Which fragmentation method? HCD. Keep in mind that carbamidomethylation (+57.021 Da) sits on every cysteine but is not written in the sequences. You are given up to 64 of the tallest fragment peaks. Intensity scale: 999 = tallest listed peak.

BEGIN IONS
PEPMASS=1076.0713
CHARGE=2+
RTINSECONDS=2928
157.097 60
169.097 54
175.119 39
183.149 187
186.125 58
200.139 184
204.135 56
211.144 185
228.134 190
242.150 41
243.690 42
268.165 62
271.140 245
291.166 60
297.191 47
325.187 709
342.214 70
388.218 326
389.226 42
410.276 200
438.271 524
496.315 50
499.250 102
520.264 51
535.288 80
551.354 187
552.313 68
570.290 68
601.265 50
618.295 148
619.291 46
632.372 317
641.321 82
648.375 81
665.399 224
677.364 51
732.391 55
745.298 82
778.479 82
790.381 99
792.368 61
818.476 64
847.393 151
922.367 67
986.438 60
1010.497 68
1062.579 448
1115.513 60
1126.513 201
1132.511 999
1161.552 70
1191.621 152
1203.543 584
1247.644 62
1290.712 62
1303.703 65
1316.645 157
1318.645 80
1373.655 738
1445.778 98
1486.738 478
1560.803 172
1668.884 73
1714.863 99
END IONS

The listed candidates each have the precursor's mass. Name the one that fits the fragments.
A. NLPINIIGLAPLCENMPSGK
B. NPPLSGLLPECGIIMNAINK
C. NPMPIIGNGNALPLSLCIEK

Answer: A

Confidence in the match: 99%
Fragment matches:
ion	m/z
internal AP	169.10
internal LP-CO	183.15
y(2)-H2O	186.13
a(2)	200.14
y(2)	204.14
internal LP	211.14
b(2)	228.13
internal GLA	242.15
y(3)	291.17
a(3)	297.19
b(3)	325.19
y(4)	388.22
a(4)	410.28
b(4)	438.27
b(5)-NH3	535.29
internal PINII	551.35
b(5)	552.31
b(6)-NH3	648.38
b(6)	665.40
internal PLCENM	745.30
b(7)	778.48
b(8)-NH3	818.48
y(8)	922.37
y(10)	1132.51
y(11)	1203.54
y(13)	1373.66
y(14)	1486.74